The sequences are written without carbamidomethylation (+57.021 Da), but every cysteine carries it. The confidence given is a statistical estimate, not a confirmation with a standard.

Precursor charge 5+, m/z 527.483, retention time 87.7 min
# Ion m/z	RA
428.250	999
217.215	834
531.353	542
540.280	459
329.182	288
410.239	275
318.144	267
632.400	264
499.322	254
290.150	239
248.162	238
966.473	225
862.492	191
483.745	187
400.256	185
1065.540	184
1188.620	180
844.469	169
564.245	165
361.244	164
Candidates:
1. FKNKDFDAIVIPGYYTETGLITK (prob. 90%)
Calculated mass: 2632.3789 Da | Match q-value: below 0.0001 | Organism: Streptococcus mutans
Explained peaks:
248.162  y2
318.144  internal-PGY
361.244  y3
483.745  b8 2+
531.353  y5
540.280  b9 2+
632.400  y6
862.492  y8
966.473  b8
1188.620  y10

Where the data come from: Sampled organism(s): Streptococcus mutans serotype C. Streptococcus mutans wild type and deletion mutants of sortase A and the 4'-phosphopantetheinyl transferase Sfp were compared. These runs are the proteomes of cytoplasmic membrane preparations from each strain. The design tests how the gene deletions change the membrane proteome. The sample: material: cytoplasmic membrane; medium: Terleckyj defined medium; genotype: sfp deletion. Proteins were subjected to digestion with trypsin. Instrument | Q Exactive HF.